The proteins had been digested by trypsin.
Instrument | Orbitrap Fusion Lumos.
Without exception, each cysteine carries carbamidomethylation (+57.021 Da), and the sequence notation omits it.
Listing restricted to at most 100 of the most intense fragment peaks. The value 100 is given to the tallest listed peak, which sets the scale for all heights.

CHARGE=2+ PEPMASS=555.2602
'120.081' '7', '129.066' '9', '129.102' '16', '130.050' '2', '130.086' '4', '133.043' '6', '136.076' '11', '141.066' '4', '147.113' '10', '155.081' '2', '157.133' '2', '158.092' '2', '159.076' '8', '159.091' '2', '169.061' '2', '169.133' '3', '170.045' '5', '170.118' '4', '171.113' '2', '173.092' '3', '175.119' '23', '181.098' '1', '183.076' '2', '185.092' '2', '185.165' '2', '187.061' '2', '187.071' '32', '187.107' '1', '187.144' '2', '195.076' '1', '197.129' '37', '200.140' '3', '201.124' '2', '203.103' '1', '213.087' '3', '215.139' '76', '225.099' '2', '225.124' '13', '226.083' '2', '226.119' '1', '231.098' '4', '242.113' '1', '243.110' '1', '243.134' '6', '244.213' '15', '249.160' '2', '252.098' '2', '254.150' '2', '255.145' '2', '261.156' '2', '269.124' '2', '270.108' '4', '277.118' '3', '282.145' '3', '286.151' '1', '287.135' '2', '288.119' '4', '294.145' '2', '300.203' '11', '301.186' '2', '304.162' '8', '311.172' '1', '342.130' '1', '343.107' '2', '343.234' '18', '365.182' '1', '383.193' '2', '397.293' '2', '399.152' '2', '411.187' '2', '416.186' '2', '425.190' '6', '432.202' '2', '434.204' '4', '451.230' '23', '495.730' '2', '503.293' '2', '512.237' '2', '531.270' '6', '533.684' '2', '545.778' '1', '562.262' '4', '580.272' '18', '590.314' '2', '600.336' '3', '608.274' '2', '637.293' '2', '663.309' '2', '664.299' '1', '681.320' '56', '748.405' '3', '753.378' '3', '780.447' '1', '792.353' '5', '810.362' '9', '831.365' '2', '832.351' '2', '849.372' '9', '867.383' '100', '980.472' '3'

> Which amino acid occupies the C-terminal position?
It is arginine (R).

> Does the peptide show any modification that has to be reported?
No, nothing to report.

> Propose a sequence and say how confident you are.
#1 EIGETEFER	0.99

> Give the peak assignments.
175.119 (y1), 304.162 (y2), 451.230 (y3), 580.272 (y4), 681.320 (y5), 810.362 (y6), 867.383 (y7), 980.472 (y8), 243.134 (b2), 158.092 (y1-NH3), 286.151 (y2-H2O), 287.135 (y2-NH3), 562.262 (y4-H2O), 663.309 (y5-H2O), 664.299 (y5-NH3), 792.353 (y6-H2O), 849.372 (y7-H2O), 425.190 (y7-H2O^2), 225.124 (b2-H2O), 282.145 (b3-H2O), 411.187 (b4-H2O), 512.237 (b5-H2O), 215.139 (a2), 159.076 (internal-GE-CO), 169.061 (internal-GE-H2O), 171.113 (internal-IG), 187.071 (internal-GE), 203.103 (internal-ET-CO), 213.087 (internal-ET-H2O), 231.098 (internal-ET), 270.108 (internal-GET-H2O), 277.118 (internal-EF), 288.119 (internal-GET), 120.081 (immonium F)

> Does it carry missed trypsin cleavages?
No site was missed.

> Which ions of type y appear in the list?
y1, y2, y3, y4, y5, y6, y7 and y8.